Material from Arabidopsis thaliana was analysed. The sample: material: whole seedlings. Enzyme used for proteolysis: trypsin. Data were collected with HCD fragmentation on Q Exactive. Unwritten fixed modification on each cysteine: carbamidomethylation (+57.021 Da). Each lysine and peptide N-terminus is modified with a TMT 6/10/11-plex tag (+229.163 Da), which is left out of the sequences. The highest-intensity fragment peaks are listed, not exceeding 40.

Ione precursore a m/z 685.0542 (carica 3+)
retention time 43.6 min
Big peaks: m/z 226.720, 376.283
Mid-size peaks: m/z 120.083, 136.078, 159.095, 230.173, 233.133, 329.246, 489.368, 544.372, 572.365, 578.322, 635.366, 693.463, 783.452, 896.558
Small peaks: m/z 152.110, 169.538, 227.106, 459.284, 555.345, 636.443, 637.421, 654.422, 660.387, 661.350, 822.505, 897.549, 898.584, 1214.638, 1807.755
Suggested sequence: VPEVELM[+15.9949]GMEGFIK
Assignment confidence: 50%
Other possibilities: VPEVELMGM[+15.9949]EGFIK (prob. 50%)
Organism: Arabidopsis thaliana; Neutral mass: 2052.141 Da
Assignments (first sequence): 120.083 = immonium F | 230.173 = intact tag | 329.246 = b1 | 376.283 = y1 | 489.368 = y2 | 555.345 = b3 | 636.443 = y3 | 654.422 = b4 | 693.463 = y4 | 783.452 = b5 | 822.505 = y5 | 896.558 = b6 | 897.549 = b6 iso1